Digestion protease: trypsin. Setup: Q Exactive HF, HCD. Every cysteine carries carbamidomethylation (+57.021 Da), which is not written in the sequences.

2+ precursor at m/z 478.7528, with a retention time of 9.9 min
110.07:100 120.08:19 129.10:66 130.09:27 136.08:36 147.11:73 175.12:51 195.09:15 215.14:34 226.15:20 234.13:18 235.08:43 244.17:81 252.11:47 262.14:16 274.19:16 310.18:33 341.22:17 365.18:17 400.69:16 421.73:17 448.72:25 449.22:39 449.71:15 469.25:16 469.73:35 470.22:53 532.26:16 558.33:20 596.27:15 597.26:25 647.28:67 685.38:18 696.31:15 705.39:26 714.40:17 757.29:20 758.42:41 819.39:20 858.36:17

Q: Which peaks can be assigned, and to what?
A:
immonium H	110.07
y2	244.17
y1	147.11
y1-18	129.10
b2	252.11
b2-17	235.08
y1-17	130.09
y6	705.39
y5	558.33
y2-18	226.15
immonium F	120.08
y7^2+	421.73
b6-17	696.31

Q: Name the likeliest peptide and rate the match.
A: NHFSVQPK 99%

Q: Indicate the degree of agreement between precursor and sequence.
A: By calculation the m/z is 478.7511, which means an error of +3.6 ppm.